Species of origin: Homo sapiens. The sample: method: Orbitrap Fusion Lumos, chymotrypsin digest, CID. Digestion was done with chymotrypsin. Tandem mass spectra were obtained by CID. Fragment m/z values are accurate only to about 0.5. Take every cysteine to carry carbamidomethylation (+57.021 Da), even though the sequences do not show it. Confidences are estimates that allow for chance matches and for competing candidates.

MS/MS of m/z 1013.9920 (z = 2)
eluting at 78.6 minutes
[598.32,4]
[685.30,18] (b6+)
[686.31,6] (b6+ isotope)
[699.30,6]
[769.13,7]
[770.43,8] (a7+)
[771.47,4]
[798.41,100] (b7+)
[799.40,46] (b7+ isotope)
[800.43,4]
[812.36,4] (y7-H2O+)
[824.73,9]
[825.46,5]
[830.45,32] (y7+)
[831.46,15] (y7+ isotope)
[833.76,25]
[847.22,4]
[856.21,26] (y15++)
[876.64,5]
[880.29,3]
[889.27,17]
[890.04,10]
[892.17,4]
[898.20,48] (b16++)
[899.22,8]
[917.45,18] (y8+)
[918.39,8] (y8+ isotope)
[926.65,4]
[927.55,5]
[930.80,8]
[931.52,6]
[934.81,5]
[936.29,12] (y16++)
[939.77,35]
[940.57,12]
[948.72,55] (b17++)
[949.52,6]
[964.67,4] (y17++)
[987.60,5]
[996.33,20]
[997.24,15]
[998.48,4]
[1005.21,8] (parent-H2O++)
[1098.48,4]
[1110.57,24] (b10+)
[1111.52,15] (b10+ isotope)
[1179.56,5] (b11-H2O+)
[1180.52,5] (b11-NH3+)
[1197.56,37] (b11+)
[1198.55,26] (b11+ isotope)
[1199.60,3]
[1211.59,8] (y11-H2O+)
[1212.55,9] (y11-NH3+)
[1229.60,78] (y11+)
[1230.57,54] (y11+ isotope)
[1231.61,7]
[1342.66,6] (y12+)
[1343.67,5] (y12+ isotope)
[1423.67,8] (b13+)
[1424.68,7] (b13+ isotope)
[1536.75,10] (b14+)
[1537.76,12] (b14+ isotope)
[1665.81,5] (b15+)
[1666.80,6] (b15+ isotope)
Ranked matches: {"VGCPRDIPTNSPELEETL": "confident"}
Precursor mass error: +0.9 ppm | Matched intensity: 74% | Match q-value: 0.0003 | Protein match: Kininogen-1 (KNG1, P01042) | Residues: 265-282 | Taxon: Homo sapiens | Cleavage: one end was not made by the enzyme | Order not fixed by the main ion series: P4-D6, P8-N10, P12-E13